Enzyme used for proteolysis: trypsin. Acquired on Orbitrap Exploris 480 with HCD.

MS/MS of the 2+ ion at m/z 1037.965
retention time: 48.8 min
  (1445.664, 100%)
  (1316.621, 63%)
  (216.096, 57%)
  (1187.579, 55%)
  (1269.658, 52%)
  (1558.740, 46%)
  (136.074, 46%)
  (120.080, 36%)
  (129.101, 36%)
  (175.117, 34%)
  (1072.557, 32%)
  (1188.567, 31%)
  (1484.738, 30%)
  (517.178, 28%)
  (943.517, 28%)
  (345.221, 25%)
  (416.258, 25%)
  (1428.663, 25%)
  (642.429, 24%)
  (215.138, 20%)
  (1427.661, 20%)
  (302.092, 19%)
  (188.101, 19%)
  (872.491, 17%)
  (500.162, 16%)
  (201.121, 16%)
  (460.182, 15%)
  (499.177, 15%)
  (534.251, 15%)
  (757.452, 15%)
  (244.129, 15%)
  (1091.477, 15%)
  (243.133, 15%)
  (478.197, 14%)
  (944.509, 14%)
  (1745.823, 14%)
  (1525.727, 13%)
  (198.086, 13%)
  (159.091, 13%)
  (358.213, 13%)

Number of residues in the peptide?
It has 19 residues.

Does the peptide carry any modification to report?
Nope.

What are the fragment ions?
y1	175.117
a2	188.101
b2-H2O	198.086
int EI-CO	215.138
b2	216.096
int EI	243.133
y3	345.221
y4	416.258
b5-H2O	499.177
b5-NH3	500.162
y6	642.429
y7	757.452
y9	943.517
y10	1072.557
y11	1187.579
y12	1316.621
y13-H2O	1427.661
y13-H2O 13C	1428.663
y13	1445.664
y14	1558.740

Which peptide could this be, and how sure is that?
NTDGEIEEDEADDLLAAVR
ID confidence: 0.90
Not ruled out: -

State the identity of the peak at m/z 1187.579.
At m/z 1187.579 the ion is y11, which denotes the last 11 residues (DEADDLLAAVR), charge 1+.